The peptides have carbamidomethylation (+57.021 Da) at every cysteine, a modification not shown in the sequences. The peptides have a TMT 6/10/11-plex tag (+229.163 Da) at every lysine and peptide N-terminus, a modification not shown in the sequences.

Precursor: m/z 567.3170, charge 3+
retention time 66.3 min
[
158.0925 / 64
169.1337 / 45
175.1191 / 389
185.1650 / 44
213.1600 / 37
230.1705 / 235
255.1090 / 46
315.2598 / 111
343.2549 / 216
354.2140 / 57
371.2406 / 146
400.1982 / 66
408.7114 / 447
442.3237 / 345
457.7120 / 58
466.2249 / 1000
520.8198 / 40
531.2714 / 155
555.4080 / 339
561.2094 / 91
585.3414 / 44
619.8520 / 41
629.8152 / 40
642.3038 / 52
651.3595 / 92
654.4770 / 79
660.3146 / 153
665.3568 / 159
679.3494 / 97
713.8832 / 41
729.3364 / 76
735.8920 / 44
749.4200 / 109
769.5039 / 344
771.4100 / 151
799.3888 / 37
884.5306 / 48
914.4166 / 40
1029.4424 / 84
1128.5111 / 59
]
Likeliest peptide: IVLVDDRECPVR, 99%
Mods: only the fixed ones
Chemical formula: C70[13C]4H127N20[15N]O22S
Calculated mass: 1698.9290 Da
Mass error: +0.1 ppm
Explained intensity: 89%
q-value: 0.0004
From protein: Phosphoribosylformylglycinamidine synthase (PFAS, O15067)
Protein positions: 598-609
Species: Homo sapiens
Measured neutral mass: 1698.929 Da
Stretches of unproven order: none
Labelled peaks: y1 +R 175.1191 | y3 +PV 371.2406 | y4 +C 531.2714 | y5 +E 660.3146 | y6 2+ +R 408.7114 | y7 2+ +D 466.2249 | y10 2+ +LVD 629.8152 | y11 2+ +V 679.3494 | b1 +I 343.2549 | b2 +V 442.3237 | b3 +L 555.4080 | b4 +V 654.4770 | b5 +D 769.5039 | b6 +D 884.5306 | b7 2+ +R 520.8198 | b8 2+ +E 585.3414 | b9 2+ +C 665.3568 | b10 2+ +P 713.8832 | y1-NH3 158.0925 | y3-NH3 354.2140 | y5-H2O 642.3038 | y6-NH3 799.3888 | y6-NH3 2+ 400.1982 | y7-NH3 914.4166 | y7-NH3 2+ 457.7120 | y8-NH3 1029.4424 | y9-NH3 1128.5111 | a1 315.2598 | internal VL-CO 185.1650 | internal VL 213.1600 | internal DREC 561.2094 | intact tag 230.1705

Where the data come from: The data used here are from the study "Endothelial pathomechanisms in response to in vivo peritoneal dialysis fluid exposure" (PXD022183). Sample species: Homo sapiens. Enzyme used for proteolysis: trypsin. Tandem mass spectra were obtained on Q Exactive by means of HCD fragmentation.